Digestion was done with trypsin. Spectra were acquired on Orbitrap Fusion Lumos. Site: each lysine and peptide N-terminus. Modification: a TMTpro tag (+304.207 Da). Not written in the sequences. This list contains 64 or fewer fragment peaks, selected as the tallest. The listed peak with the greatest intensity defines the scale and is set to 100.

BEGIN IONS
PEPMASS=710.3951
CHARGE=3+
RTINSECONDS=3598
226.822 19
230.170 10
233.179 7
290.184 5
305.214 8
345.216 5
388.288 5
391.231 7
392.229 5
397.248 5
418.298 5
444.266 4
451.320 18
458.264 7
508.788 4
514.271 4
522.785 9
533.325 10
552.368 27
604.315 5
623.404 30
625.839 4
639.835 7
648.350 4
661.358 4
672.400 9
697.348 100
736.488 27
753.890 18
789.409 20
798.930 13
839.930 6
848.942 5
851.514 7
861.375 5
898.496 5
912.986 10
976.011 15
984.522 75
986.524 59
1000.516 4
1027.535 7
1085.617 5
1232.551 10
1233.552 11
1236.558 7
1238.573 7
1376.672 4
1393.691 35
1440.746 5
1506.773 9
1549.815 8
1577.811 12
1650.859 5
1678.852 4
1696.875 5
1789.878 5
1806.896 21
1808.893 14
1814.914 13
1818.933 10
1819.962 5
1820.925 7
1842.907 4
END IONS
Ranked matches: {"IDRPEEYADIATK": "near certain, 99%"}
Modifications: only the fixed ones | Intensity explained: 54% | Backbone bonds with an ion: 11 of 12 | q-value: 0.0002 | Precursor neutral mass: 2128.163 Da
Ion assignments: cleaved tag = 305.214 | b3++ = 345.216 | b1 = 418.298 | y1 = 451.320 | b5++ = 458.264 | b6-NH3++ = 514.271 | b6++ = 522.785 | b2 = 533.325 | y2 = 552.368 | b7++ = 604.315 | y3 = 623.404 | b8++ = 639.835 | b3-NH3 = 672.400 | b9++ = 697.348 | y4 = 736.488 | b10++ = 753.890 | b11++ = 789.409 | y11++ = 798.930 | b12++ = 839.930 | y5 = 851.514 | b5-NH3 = 898.496 | b6-NH3 = 1027.535 | y7 = 1085.617 | b9-NH3 = 1376.672 | b9 = 1393.691 | y10 = 1440.746 | b10 = 1506.773 | a11 = 1549.815 | b11 = 1577.811 | a12 = 1650.859 | b12 = 1678.852